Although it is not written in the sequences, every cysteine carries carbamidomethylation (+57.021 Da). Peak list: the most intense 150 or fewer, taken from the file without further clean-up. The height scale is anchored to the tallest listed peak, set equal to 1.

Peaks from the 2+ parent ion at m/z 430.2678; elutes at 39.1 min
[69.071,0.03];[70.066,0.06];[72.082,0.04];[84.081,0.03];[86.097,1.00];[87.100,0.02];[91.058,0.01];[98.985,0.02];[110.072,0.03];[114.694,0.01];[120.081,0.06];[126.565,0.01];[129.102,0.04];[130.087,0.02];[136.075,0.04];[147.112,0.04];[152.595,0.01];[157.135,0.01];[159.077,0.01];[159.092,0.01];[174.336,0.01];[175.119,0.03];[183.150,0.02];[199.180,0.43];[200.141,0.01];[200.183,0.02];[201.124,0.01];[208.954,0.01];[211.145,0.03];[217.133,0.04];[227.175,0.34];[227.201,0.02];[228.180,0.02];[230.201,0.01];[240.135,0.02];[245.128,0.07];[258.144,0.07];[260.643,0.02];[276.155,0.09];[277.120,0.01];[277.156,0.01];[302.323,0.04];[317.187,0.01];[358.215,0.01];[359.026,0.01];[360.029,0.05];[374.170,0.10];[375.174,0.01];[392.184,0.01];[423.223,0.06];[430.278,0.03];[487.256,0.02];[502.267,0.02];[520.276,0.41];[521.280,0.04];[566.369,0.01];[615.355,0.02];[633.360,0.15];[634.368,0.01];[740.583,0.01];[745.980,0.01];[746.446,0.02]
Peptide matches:
1. ILIPFEK (confidence 0.98)
Mods: none | Chemical formula: C43H70N8O10 | Calculated monoisotopic mass: 858.5215 Da | Error: -0.5 ppm | Explained intensity: 87% | Cleavages seen: 6 of 6 | Residues whose order the peaks leave open: none
Peak annotations: Imm-P = 70.066, Imm-K-NH3 = 84.081, Imm-L/I = 86.097, Imm-L/I M+1 = 87.100, Imm-F = 120.081, y1-H2O = 129.102, y1-NH3 = 130.087, y1 = 147.112, internal IP-CO = 183.150, a2 = 199.180, a2 M+1 = 200.183, internal IP = 211.145, internal PF-CO = 217.133, b2 = 227.175, b2 M+1 = 228.180, internal PF = 245.128, y2-H2O = 258.144, y4^2 = 260.643, y2 = 276.155, internal FE = 277.120, y2 M+1 = 277.156, y5^2 = 317.187, internal IPF = 358.215, internal PFE = 374.170, internal PFE M+1 = 375.174, y3 = 423.223, internal IPFE = 487.256, y4-H2O = 502.267, y4 = 520.276, y4 M+1 = 521.280, b5-H2O = 566.369, y5-H2O = 615.355, y5 = 633.360, y5 M+1 = 634.368, y6 = 746.446

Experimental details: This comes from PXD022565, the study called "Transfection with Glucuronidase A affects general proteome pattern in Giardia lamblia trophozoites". Material from Giardia duodenalis assemblage B was analysed. Sample conditions: strain: WBC6; material: trophozoites; genotype: wild type (untransfected); medium: modified TYI-S-33. Proteins were cut into peptides with trypsin. The measurements used Q Exactive HF as the mass spectrometer and HCD for fragmentation.